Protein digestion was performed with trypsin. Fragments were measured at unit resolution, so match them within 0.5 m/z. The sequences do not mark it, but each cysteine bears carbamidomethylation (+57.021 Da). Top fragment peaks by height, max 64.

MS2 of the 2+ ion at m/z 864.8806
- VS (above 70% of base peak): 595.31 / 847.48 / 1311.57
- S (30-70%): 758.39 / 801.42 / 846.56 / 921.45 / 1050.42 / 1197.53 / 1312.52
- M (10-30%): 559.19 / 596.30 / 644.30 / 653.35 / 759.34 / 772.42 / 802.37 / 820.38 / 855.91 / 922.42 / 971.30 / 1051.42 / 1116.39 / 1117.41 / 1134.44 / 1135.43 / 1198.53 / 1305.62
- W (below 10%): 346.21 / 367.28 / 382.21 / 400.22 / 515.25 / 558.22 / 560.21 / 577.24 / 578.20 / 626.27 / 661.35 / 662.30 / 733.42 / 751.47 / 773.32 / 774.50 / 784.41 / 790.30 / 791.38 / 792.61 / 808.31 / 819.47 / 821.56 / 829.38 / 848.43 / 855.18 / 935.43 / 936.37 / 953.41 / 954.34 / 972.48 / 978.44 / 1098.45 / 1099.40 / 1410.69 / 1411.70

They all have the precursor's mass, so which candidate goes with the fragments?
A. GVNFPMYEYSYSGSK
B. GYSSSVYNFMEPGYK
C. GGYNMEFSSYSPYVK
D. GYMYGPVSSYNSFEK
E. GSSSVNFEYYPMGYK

E

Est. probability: 99%
Labelled peaks: 367.28 = y3; 400.22 = b5-18; 515.25 = b6-17; 577.24 = y5-18; 595.31 = y5; 596.30 = y5 13C; 661.35 = b7-18; 662.30 = b7-17; 758.39 = y6; 759.34 = y6 13C; 790.30 = b8-18; 791.38 = b8-17; 808.31 = b8; 855.91 = parent-18^2; 921.45 = y7; 922.42 = y7 13C; 953.41 = b9-18; 971.30 = b9; 972.48 = b9 13C; 1050.42 = y8; 1051.42 = y8 13C; 1116.39 = b10-18; 1134.44 = b10; 1135.43 = b10 13C; 1197.53 = y9; 1198.53 = y9 13C; 1311.57 = y10; 1312.52 = y10 13C; 1410.69 = y11; 1411.70 = y11 13C